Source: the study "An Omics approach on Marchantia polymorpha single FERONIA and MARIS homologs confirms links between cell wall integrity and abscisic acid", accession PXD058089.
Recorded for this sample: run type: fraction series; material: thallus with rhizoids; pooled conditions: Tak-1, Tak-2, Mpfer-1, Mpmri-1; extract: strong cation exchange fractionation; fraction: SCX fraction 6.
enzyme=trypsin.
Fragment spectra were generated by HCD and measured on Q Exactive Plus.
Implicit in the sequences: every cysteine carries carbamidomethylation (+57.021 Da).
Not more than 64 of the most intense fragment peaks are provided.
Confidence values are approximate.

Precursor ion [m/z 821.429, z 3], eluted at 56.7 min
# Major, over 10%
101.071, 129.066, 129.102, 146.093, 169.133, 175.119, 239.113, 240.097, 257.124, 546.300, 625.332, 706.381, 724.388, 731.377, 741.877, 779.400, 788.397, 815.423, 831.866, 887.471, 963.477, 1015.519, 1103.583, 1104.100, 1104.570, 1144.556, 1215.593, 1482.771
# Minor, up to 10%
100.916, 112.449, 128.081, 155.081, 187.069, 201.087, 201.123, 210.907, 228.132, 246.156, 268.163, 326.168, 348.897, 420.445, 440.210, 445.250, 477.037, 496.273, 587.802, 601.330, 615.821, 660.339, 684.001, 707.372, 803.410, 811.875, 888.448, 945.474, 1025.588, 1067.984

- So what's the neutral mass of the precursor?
  2461.265 Da = 3 × (m/z − 1.00728).

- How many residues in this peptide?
  Length: 25 residues.

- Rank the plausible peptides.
  QQPVENGKVPGIAEGAVGGQTAQAR (confidence 0.99)

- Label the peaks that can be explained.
  y1 +R (175.119) | y2 +A (246.156) | y4 +AQ (445.250) | y5 +T (546.300) | y7 +GQ (731.377) | y8 +G (788.397) | y9 +V (887.471) | y11 +GA (1015.519) | y12 +E (1144.556) | y13 +A (1215.593) | y16 +PGI (1482.771) | y16(2+) (741.877) | y23(2+) (1103.583) | b2 +QQ (257.124) | b14(2+) (724.388) | b2-H2O (239.113) | b2-NH3 (240.097) | b9-NH3 (963.477) | b12-NH3(2+) (615.821) | b16-H2O(2+) (779.400) | a1 (101.071) | precursor-H2O(3+) (815.423) | int. GA (129.066) | int. PG (155.081) | int. EG (187.069) | int. AE (201.087) | int. GAV (228.132) | int. PGI (268.163) | int. PVE (326.168) | int. PVEN (440.210) | int. PVENGK (625.332)

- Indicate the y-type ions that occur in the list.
  y1, y2, y4, y5, y7, y8, y9, y11, y12, y13, y16 and y23.